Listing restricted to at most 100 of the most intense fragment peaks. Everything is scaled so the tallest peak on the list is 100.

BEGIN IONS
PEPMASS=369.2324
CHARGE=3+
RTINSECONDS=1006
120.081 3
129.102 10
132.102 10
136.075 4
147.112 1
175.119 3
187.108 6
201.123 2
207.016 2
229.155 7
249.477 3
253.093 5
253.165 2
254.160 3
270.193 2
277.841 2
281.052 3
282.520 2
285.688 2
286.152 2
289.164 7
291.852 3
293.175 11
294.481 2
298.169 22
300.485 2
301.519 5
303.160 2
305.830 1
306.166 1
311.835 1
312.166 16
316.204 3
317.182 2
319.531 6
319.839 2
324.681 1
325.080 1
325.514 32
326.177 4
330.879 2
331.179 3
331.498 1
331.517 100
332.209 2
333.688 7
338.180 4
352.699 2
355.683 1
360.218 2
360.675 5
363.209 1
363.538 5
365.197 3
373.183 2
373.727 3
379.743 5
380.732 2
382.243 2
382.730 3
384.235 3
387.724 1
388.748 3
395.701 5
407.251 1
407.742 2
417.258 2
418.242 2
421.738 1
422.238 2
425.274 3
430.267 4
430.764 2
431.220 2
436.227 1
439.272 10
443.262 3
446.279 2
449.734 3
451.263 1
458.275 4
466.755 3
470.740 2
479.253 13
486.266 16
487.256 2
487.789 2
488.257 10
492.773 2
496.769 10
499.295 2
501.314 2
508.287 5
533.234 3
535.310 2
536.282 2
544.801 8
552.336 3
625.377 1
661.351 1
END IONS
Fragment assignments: 132.102 (y1) | 229.155 (y2) | 253.165 (b2-NH3) | 270.193 (b2) | 332.209 (b5 2+) | 379.743 (b6-H2O 2+) | 388.748 (b6 2+) | 407.251 (b3) | 425.274 (y4-H2O) | 430.267 (b7-H2O 2+) | 439.272 (b7 2+) | 535.310 (b4)
Call: IRHQKLTPL (fairly confident, 90%)
PTMs: none; Chemical formula: C50H88N16O12; Calculated mass: 1104.6768 Da; Error: -1.3 ppm; Share of listed intensity explained: 10%; Cleavages seen: 7 of 8; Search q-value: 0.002; Species: Homo sapiens; Neutral mass: 1104.675 Da

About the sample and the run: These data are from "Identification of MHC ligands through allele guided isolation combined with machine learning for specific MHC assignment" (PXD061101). The sample was obtained from Homo sapiens. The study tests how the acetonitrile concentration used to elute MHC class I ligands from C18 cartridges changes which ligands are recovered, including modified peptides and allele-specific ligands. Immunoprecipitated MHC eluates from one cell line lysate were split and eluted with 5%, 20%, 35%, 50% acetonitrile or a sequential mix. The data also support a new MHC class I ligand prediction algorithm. Experimental condition: strain: LP-1; material: cell line MHC class I immunopeptides; extract: 20% acetonitrile C18 elution. Undigested sample; no protease applied. The peptide ions were fragmented by HCD; the mass spectrometer was Q Exactive.